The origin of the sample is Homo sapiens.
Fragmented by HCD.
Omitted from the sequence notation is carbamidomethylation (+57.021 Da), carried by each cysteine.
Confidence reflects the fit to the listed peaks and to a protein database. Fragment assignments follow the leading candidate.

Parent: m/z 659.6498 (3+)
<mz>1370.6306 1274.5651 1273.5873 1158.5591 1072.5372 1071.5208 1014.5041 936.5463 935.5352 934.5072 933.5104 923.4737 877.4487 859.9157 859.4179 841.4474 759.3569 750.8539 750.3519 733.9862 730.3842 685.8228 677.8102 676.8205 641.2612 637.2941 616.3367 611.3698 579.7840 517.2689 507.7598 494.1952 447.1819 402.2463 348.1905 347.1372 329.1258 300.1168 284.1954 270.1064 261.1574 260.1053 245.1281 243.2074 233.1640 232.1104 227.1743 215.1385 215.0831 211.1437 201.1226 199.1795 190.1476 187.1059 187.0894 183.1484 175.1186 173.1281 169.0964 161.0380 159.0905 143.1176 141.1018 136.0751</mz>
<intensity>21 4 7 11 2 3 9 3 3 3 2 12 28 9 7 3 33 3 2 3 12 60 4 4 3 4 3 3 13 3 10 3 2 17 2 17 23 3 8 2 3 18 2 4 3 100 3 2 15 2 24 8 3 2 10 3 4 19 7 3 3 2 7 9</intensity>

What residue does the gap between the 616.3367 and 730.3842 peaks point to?
Delta = 114.0475; match: asparagine (N) (residue mass 114.0429).

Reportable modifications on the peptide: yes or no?
No, nothing to report.

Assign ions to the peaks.
- int VS-H2O, 169.0964
- int SI-CO, 173.1281
- y1, 175.1186
- int VS, 187.1059
- int SI, 201.1226
- a2, 232.1104
- int IF-CO, 233.1640
- int FP, 245.1281
- b2, 260.1053
- int IF, 261.1574
- int PDS, 300.1168
- b3-H2O, 329.1258
- b3, 347.1372
- int SIF, 348.1905
- y3, 402.2463
- int FPDS, 447.1819
- int PDSGH, 494.1952
- y8++, 507.7598
- y4, 517.2689
- y10++, 579.7840
- y5, 616.3367
- y11++, 637.2941
- int PDSGHF, 641.2612
- y12-H2O++, 676.8205
- y12++, 685.8228
- y6, 730.3842
- y13-H2O++, 750.3519
- y13-NH3++, 750.8539
- y13++, 759.3569
- y15++, 859.4179
- y15++ M+1, 859.9157
- y7, 877.4487
- y8, 1014.5041
- y9, 1071.5208
- y10, 1158.5591
- y11, 1273.5873
- y12, 1370.6306

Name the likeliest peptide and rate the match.
  CVSIFPDSGHFNVDNIR (0.99)

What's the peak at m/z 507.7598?
m/z 507.7598 is assigned as y8++, that is, the last 8 residues (HFNVDNIR), charge 2+.

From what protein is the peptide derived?
T-complex protein 1 subunit theta (CCT8, P50990), residues 187 to 203.

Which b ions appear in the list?
b2 and b3.